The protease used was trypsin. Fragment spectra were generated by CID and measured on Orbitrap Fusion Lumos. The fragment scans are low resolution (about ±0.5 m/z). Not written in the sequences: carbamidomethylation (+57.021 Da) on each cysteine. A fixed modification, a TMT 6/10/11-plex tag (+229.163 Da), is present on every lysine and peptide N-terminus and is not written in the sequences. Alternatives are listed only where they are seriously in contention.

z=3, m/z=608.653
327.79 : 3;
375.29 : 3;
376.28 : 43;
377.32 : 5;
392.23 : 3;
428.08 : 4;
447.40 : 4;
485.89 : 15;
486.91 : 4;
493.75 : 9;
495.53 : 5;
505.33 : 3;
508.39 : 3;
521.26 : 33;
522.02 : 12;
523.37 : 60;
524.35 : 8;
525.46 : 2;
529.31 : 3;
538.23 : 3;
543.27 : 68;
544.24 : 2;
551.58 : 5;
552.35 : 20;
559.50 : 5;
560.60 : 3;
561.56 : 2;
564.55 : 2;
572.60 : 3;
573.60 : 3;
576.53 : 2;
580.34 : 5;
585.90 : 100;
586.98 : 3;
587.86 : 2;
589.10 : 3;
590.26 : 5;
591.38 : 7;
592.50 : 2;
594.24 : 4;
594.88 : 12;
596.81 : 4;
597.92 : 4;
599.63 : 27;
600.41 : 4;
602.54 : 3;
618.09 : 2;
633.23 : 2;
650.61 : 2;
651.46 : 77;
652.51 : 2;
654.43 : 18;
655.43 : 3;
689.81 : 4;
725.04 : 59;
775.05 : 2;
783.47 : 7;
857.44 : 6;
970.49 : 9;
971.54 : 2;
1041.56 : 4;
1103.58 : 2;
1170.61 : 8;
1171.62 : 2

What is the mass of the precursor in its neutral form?
First m/z − 1.00728, then × 3: 1822.937 Da.

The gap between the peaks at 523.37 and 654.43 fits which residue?
The peaks are 131.06 apart, matching methionine (M) with residue mass 131.04.

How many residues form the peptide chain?
Its length is 11 residues.

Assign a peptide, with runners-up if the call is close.
MDSFFLAEMFK (99%)

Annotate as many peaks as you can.
y1: 376.28
y2: 523.37
y3: 654.43
y4: 783.47
b5: 857.44
b6: 970.49
b6++: 485.89
b7: 1041.56
b7++: 521.26
b8: 1170.61
b8++: 585.90
b9++: 651.46
b10++: 725.04
y2-H2O: 505.33
y1 iso1: 377.32
y2 iso1: 524.35
y3 iso1: 655.43
b6 iso1: 971.54
b8 iso1: 1171.62